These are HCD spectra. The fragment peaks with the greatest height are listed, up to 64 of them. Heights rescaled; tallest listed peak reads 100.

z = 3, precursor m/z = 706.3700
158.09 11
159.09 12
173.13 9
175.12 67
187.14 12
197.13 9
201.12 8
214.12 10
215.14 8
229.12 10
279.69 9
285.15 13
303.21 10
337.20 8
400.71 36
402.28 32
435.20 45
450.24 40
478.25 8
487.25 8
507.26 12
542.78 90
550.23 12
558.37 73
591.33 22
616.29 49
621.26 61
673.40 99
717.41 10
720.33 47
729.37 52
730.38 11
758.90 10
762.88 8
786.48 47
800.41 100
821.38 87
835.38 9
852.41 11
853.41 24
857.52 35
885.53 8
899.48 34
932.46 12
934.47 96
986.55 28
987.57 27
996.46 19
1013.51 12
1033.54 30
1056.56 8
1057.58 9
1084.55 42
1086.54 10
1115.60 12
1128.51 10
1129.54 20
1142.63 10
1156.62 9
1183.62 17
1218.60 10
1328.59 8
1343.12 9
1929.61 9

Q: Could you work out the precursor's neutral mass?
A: Evaluating 3 × (m/z − 1.00728) gives 2116.088 Da.

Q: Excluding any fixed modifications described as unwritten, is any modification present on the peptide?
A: No modification to report.

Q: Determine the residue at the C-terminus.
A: Residue: arginine (R).

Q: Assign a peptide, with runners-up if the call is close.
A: RQMAEIAVNAVLTVADMER
Probability correct: 99%

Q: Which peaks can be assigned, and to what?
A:
b7 800.41
y8 934.47
b10^2 542.78
y7 821.38
y1 175.12
y5 621.26
b6 729.37
b5 616.29
y6 720.33
y3 435.20
b10 1084.55
b8^2 450.24
b7^2 400.71
b8 899.48
y9 1033.54
b11 1183.62
int(AVN) 285.15
b9^2 507.26
y4 550.23
int(LT-CO) 187.14
b9 1013.51
y1-NH3 158.09
y11 1218.60
int(VN) 214.12
int(LT-H2O) 197.13
int(TV-CO) 173.13
int(LT) 215.14
a10 1056.56
int(TV) 201.12
b4 487.25

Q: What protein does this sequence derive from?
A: T-complex protein 1 subunit epsilon (CCT5, P48643), residues 183 to 201.

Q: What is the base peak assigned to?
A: The ion b7 accounts for m/z 800.41: the first 7 residues (RQMAEIA), charge 1+.

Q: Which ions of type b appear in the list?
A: b4, b5, b6, b7, b8, b9, b10 and b11.